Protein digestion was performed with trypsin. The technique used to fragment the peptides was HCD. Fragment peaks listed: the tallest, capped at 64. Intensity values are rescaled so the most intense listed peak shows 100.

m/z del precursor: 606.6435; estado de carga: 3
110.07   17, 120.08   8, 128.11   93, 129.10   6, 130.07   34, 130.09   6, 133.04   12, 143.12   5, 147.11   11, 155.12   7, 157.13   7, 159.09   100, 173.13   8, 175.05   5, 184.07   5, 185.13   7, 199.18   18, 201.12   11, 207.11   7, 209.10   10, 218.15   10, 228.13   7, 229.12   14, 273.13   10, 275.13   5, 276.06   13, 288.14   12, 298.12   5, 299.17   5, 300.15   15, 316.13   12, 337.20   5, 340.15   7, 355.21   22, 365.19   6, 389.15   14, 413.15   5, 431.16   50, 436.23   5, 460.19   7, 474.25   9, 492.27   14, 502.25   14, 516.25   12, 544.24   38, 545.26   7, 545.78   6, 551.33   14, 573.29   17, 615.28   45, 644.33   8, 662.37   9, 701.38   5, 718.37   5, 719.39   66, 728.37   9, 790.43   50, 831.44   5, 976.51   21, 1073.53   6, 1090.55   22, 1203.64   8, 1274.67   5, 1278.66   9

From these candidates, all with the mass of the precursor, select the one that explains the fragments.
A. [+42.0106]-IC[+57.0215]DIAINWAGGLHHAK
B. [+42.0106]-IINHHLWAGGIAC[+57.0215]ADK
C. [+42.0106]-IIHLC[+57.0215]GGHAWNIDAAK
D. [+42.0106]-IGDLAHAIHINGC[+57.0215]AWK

A fits best.

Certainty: 90%
Annotated peaks: 110.07 imm(H), 128.11 a1, 129.10 y1-H2O, 130.09 y1-NH3, 133.04 imm(C(cam)), 147.11 y1, 157.13 int. IA-CO, 159.09 imm(W), 185.13 int. IA, 201.12 y2-NH3, 209.10 int. HA, 218.15 y2, 228.13 int. IN, 229.12 int. DI, 275.13 int. HH, 276.06 int. C[+57.0215]D, 288.14 a2, 298.12 b2-H2O, 299.17 int. AIN, 300.15 int. DIA, 316.13 b2, 337.20 y3-H2O, 355.21 y3, 365.19 int. GGLH, 389.15 int. C[+57.0215]DI, 413.15 b3-H2O, 431.16 b3, 460.19 int. C[+57.0215]DIA, 474.25 y4-H2O, 492.27 y4, 516.25 a4, 544.24 b4, 545.78 y10^2+, 615.28 b5, 662.37 y6, 719.39 y7, 728.37 b6, 790.43 y8, 976.51 y9, 1073.53 y10-NH3, 1090.55 y10, 1203.64 y11, 1274.67 y12